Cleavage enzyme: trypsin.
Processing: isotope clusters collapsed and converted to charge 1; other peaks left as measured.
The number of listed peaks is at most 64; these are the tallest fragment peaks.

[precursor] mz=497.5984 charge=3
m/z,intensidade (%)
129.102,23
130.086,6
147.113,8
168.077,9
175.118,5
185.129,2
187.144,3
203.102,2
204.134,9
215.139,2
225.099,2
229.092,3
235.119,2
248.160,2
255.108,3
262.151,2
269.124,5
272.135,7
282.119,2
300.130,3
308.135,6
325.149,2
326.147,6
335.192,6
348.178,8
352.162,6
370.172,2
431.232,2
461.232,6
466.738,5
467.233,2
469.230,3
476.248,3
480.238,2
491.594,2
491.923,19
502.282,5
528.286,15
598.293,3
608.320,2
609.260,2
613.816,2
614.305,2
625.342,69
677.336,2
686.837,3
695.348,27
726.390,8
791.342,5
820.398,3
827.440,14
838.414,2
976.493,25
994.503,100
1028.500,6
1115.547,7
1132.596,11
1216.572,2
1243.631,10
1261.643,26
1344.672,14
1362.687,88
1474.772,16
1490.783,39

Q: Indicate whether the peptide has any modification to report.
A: No, there is none to report.

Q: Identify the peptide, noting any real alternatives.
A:
1. KTEEAARQLESTK, 0.99

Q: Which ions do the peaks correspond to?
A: [(147.113, "y1"), (248.160, "y2"), (335.192, "y3"), (502.282, "y9^2"), (1132.596, "y10"), (1261.643, "y11"), (1362.687, "y12"), (1243.631, "b11"), (1344.672, "b12"), (129.102, "y1-H2O"), (130.086, "y1-NH3"), (491.594, "precursor-H2O^3"), (491.923, "precursor-NH3^3"), (1490.783, "precursor")]

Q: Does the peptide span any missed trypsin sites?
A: 2 left uncut: after K1 and R7.

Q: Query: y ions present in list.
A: y1, y2, y3, y9, y10, y11 and y12.